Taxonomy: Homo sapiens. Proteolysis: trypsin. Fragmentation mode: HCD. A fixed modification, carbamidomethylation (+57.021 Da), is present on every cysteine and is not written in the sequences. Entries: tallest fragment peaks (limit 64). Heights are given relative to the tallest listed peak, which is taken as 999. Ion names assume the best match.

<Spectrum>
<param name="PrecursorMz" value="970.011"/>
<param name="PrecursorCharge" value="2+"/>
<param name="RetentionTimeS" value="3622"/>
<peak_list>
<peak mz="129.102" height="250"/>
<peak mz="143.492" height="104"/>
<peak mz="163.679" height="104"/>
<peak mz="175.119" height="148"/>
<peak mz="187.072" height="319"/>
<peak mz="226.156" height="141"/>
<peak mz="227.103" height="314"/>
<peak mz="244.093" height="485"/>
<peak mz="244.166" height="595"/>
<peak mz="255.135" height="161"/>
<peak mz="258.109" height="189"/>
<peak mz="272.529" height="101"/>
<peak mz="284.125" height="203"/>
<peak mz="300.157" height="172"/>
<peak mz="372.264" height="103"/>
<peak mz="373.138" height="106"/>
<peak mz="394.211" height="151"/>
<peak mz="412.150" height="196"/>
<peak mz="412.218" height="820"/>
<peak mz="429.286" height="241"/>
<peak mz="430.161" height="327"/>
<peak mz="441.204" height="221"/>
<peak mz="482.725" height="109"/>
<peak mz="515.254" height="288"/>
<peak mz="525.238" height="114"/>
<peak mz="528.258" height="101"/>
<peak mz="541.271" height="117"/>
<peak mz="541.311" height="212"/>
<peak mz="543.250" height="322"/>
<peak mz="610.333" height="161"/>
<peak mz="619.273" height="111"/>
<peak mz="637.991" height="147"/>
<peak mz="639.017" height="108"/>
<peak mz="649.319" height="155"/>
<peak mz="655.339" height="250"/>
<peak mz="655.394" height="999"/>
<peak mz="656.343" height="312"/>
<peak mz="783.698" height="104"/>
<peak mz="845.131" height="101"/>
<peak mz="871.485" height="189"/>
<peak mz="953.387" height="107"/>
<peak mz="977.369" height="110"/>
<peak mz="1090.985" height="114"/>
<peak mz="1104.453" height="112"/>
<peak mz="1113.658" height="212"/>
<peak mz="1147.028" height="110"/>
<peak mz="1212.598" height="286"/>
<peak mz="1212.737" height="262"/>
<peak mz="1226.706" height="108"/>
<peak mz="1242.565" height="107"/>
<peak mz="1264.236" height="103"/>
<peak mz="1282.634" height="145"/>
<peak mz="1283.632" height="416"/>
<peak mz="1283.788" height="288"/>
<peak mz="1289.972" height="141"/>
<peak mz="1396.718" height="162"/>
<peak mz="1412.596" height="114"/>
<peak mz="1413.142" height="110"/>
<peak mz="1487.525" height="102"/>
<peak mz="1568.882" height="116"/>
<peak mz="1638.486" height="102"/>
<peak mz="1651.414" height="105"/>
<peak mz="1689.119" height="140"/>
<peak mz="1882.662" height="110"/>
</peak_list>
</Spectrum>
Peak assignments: 129.102 (y1-H2O), 187.072 (b2), 226.156 (y2-H2O), 244.093 (b3), 244.166 (y2), 258.109 (internal-AGE), 284.125 (internal-PEG), 300.157 (internal-EGL), 372.264 (y3), 373.138 (b4), 412.150 (b5-H2O), 429.286 (y4), 430.161 (b5), 525.238 (b6-H2O), 541.311 (y5-NH3), 543.250 (b6), 655.394 (y6), 1283.632 (b13)
Putative peptide: DAGEGLLAVQITDPEGKPK picked at isotope +1
Assignment confidence: probable
PTMs: none | Calculated mass: 1937.0106 Da | Intensity explained: 41% | From protein: Filamin-A (FLNA, P21333) | Position in protein: 1574-1592 | Protein's organism: Homo sapiens | Neutral mass: 1938.007 Da (M+1 peak) | Residues the ladder does not order: D1-A2, L7-D13, P14-E15, P18-K19